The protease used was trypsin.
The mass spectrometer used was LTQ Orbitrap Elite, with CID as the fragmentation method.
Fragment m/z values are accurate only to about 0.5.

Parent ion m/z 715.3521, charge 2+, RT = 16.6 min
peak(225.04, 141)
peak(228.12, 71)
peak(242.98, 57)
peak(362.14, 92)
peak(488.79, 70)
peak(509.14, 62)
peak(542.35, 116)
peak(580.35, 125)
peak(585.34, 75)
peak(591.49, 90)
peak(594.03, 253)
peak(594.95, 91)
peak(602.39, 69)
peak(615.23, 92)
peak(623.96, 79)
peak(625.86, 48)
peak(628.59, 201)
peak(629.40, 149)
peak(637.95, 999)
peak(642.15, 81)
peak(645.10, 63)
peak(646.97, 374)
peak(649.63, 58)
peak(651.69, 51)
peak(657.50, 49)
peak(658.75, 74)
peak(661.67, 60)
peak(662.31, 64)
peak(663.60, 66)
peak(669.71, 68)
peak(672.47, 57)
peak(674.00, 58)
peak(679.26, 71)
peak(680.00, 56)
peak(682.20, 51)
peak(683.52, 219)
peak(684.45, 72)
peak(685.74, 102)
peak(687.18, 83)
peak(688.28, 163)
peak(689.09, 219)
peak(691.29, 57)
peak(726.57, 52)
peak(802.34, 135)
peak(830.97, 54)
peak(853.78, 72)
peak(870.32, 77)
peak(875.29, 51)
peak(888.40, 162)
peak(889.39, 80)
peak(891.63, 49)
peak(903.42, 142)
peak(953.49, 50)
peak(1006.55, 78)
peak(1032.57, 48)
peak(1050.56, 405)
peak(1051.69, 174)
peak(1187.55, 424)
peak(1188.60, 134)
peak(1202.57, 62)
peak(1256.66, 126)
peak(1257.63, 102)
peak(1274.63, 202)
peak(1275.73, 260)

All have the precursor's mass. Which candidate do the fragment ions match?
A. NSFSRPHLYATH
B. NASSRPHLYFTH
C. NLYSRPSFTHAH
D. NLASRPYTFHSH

Best fit: D

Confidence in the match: 99%
Peak assignments: 225.04 is y2-H2O | 228.12 is b2 | 242.98 is y2 | 362.14 is y3-H2O | 509.14 is y4-H2O | 542.35 is b5 | 637.95 is b11++ | 802.34 is b7 | 870.32 is y7-H2O | 888.40 is y7 | 889.39 is y7 isotope | 903.42 is b8 | 1032.57 is b9-H2O | 1050.56 is b9 | 1051.69 is b9 isotope | 1187.55 is b10 | 1188.60 is b10 isotope | 1202.57 is y10 | 1256.66 is b11-H2O | 1274.63 is b11